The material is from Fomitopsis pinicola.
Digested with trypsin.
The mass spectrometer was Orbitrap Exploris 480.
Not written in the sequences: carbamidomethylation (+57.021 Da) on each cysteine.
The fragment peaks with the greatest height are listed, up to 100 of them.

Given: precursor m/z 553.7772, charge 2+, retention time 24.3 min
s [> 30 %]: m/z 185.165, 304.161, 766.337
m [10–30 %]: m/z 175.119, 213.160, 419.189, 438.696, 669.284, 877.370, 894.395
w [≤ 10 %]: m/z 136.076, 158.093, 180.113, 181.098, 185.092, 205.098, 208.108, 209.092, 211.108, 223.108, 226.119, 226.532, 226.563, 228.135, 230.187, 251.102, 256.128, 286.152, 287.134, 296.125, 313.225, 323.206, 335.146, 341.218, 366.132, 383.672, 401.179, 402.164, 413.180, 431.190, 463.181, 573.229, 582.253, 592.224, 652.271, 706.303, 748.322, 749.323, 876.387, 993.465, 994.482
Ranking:
#1 LVQPSYDER | 0.99
Modified residues: none; Chemical formula: C48H75N13O17; Precursor mass error: -0.5 ppm; Share of listed intensity explained: 89%; Bonds covered: 8 of 8
Fragment annotation: y6 (766.34), a2 (185.17), y2 (304.16), y7-H2O²⁺ (438.70), b2 (213.16), y7-NH3 (877.37), y5 (669.28), y7 (894.40), y1 (175.12), y3 (419.19), y7-H2O (876.39), internal-VQ (228.14), b3 (341.22), y4 (582.25), y6²⁺ (383.67), internal-SY-CO (223.11), immonium Y (136.08), y6-H2O (748.32), internal-PSYD (463.18), y8 (993.47), internal-SYD (366.13), b3-H2O (323.21), internal-PS (185.09), y3-NH3 (402.16), y5²⁺ (335.15), y1-NH3 (158.09), a3 (313.23), internal-PSYDE (592.22), y2-NH3 (287.13), y2-H2O (286.15), internal-SY (251.10), y3-H2O (401.18), internal-QP (226.12)